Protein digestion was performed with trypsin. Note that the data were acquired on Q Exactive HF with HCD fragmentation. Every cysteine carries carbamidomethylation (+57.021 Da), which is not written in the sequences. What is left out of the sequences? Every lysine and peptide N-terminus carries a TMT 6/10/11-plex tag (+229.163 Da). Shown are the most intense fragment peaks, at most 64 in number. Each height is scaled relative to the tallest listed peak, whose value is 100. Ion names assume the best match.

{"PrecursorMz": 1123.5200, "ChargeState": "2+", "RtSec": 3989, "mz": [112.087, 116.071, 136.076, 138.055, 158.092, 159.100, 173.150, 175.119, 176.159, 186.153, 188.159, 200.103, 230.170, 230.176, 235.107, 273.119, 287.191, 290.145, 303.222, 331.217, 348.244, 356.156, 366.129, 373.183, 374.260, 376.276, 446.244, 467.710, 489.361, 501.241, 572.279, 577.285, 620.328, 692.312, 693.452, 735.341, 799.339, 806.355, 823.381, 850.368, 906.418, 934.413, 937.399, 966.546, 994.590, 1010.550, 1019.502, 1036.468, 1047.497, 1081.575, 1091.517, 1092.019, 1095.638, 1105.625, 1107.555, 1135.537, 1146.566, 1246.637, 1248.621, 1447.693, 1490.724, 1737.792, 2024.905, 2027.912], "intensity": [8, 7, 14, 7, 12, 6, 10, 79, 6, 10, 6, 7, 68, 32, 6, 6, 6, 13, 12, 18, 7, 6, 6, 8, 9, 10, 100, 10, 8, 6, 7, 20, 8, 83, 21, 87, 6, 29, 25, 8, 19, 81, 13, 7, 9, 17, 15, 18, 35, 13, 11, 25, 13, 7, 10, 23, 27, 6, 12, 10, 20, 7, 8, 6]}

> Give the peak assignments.
112.087 -> immonium R-NH3, 136.076 -> immonium Y, 158.092 -> y1-NH3, 175.119 -> y1, 200.103 -> int. AQ, 230.170 -> cleaved tag, 235.107 -> int. YA, 273.119 -> y2-NH3, 290.145 -> y2, 303.222 -> a1, 331.217 -> b1, 366.129 -> int. SDY, 373.183 -> y3-CH4SO, 446.244 -> b2, 501.241 -> y4-CH4SO, 572.279 -> y5-CH4SO, 577.285 -> b3, 692.312 -> b4, 735.341 -> y6-CH4SO, 799.339 -> y6, 806.355 -> b5, 850.368 -> y7-CH4SO, 906.418 -> a6, 934.413 -> b6, 937.399 -> y8-CH4SO, 1019.502 -> a7, 1036.468 -> y9-CH4SO, 1047.497 -> b7, 1091.517 -> precursor-CH4SO++, 1092.019 -> precursor-CH4SO++ M+1, 1135.537 -> y10-CH4SO, 1146.566 -> b8, 1248.621 -> y11-CH4SO, 1447.693 -> b11, 1490.724 -> y13-CH4SO

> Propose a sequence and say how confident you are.
TDMDNQIVVSDYAQM(+15.99)DR (confidence 0.99)

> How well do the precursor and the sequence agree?
The theoretical value, m/z 1123.5170, yields a relative error of +2.7 ppm.

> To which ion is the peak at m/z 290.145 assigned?
The signal at m/z 290.145 corresponds to y2, namely the last 2 residues (DR), charge 1+.

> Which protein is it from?
T-complex protein 1 subunit delta (CCT4, P50991), residues 258 to 274.